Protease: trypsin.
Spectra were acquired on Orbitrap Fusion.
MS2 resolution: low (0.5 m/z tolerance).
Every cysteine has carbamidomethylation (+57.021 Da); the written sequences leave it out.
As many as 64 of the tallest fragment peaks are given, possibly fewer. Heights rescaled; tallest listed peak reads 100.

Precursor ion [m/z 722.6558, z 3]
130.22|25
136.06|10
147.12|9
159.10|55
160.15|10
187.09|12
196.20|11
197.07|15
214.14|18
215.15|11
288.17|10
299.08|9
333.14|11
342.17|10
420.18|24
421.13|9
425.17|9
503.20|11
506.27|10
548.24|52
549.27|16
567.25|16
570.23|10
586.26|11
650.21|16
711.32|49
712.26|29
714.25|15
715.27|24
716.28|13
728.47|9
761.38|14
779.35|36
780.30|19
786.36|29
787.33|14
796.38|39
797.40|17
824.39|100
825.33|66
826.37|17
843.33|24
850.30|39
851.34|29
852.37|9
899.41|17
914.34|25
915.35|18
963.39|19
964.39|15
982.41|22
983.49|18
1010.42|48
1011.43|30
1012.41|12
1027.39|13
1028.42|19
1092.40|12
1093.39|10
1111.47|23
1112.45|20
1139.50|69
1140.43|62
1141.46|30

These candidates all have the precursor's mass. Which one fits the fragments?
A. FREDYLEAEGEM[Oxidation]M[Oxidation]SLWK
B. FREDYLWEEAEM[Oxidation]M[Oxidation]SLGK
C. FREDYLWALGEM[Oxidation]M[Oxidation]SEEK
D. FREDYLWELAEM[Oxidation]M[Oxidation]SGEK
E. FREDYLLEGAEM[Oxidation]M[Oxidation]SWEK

D

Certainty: 99%
Explained peaks: 136.06 Y immonium; 147.12 y1; 159.10 W immonium; 333.14 y3; 420.18 y4; 421.13 y4 isotope; 548.24 b4; 567.25 y5; 711.32 b5; 712.26 b5 isotope; 714.25 y6; 728.47 y12 2+; 796.38 a6; 824.39 b6; 825.33 b6 isotope; 843.33 y7; 914.34 y8; 915.35 y8 isotope; 1010.42 b7 or b16 2+; 1027.39 y9; 1139.50 b8; 1140.43 b8 isotope